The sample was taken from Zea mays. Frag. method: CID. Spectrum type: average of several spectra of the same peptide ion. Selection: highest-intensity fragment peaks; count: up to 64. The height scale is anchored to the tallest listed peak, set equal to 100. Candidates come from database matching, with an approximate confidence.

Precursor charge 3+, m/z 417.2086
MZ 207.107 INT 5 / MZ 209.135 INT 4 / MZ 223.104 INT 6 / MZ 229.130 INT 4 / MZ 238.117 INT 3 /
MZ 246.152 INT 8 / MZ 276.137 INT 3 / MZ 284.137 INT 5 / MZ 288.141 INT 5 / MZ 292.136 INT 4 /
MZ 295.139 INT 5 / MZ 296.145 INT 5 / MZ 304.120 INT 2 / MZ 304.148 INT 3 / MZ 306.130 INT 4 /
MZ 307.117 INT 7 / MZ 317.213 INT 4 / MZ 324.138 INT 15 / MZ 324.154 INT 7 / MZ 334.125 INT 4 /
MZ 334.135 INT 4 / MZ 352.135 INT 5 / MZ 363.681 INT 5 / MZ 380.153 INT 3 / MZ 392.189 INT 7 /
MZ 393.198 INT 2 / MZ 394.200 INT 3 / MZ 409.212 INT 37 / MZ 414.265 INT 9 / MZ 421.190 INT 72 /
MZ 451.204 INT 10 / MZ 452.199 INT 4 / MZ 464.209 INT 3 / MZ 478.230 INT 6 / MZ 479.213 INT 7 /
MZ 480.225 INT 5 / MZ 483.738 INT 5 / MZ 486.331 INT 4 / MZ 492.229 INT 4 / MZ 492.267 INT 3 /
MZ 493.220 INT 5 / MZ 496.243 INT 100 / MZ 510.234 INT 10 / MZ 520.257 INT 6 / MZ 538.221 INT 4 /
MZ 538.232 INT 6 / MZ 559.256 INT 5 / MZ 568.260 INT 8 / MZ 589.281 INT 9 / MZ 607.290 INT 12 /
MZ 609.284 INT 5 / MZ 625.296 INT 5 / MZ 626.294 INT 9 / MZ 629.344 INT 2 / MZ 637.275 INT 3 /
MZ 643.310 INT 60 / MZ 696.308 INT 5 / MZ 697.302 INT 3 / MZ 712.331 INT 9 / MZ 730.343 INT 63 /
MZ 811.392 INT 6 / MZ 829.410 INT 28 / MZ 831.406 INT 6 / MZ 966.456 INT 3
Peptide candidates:
1. PWHVSFSYAR	confident
PTMs: none
Formula: C60H80N16O14
Bonds covered: 7 of 9
Residues whose order the peaks leave open: P1-W2, A9-R10
Fragment annotation: 229.130 y2-NH3; 246.152 y2; 284.137 b2; 295.139 b5-H2O^2; 296.145 internal WH-CO; 304.148 b5^2; 324.138 internal WH; 392.189 y3-NH3; 393.198 a3; 409.212 y3; 421.190 b3; 478.230 y4-H2O; 479.213 y4-NH3; 480.225 y4-NH3 isotope; 483.738 y8^2; 492.267 a4; 496.243 y4; 510.234 internal WHVS; 520.257 b4; 568.260 y9-NH3^2; 589.281 b5-H2O; 607.290 b5; 625.296 y5-H2O; 626.294 y5-NH3; 643.310 y5; 712.331 y6-H2O; 730.343 y6; 811.392 y7-H2O; 829.410 y7; 966.456 y8